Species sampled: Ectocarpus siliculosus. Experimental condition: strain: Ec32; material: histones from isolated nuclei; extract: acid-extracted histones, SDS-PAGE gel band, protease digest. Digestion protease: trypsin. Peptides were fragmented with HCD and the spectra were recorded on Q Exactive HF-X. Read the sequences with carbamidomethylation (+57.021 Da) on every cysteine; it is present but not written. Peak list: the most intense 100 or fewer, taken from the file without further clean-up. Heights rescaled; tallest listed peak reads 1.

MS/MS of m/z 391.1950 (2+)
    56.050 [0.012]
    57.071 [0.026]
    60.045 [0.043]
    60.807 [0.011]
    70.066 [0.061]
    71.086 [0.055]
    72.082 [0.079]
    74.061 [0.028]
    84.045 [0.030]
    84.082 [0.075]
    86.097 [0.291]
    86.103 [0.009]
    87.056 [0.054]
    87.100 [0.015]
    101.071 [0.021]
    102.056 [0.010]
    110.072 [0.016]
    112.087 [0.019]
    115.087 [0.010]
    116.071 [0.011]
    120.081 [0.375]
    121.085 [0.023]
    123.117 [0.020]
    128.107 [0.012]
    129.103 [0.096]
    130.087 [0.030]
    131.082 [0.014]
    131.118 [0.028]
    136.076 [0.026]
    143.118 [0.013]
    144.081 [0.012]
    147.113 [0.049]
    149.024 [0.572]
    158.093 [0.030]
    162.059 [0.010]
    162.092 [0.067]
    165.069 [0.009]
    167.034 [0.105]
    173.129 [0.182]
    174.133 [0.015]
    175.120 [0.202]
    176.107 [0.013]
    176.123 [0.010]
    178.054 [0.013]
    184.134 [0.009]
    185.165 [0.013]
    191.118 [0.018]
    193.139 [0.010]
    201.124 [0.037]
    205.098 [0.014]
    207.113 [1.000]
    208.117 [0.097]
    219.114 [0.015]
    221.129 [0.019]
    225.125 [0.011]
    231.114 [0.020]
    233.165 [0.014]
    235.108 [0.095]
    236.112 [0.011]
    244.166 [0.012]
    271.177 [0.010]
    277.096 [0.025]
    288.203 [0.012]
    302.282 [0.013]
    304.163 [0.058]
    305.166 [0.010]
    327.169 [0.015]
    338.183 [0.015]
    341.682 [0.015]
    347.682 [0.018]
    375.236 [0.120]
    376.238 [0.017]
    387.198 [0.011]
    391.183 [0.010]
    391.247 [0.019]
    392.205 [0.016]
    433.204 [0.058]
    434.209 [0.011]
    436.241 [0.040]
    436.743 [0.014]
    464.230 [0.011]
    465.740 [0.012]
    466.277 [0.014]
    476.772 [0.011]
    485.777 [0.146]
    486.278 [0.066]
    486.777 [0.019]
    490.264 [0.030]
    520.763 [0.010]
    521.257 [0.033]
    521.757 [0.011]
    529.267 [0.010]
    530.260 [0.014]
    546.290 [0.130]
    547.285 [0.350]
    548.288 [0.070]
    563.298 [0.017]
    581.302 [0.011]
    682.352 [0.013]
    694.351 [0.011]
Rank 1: SFGDSLR (confidence 99%)
Chemical formula: C33H52N10O12
Backbone bonds with an ion: 6 of 6
From protein: Mitochondrial carrier protein, putative (Esi_0023_0186, D8LJ20)
Location: 41-47
Measured neutral mass: 780.375 Da
Residues whose order the peaks leave open: none
Explained peaks: {"207.113": "a2", "120.081": "imm(F)", "547.285": "y5", "86.097": "imm(L/I)", "175.120": "y1", "173.129": "SL-CO internal", "375.236": "y3", "208.117": "a2 M+1", "235.108": "b2", "548.288": "y5 M+1", "60.045": "a1", "201.124": "SL internal", "158.093": "y1-NH3", "490.264": "y4", "121.085": "imm(F) M+1", "112.087": "imm(R-NH3)", "347.682": "y6++", "376.238": "y3 M+1", "174.133": "SL-CO internal M+1", "87.100": "imm(L/I) M+1", "205.098": "FG internal", "530.260": "y5-NH3", "288.203": "y2", "694.351": "y6", "236.112": "b2 M+1", "271.177": "y2-NH3", "176.123": "y1 M+1"}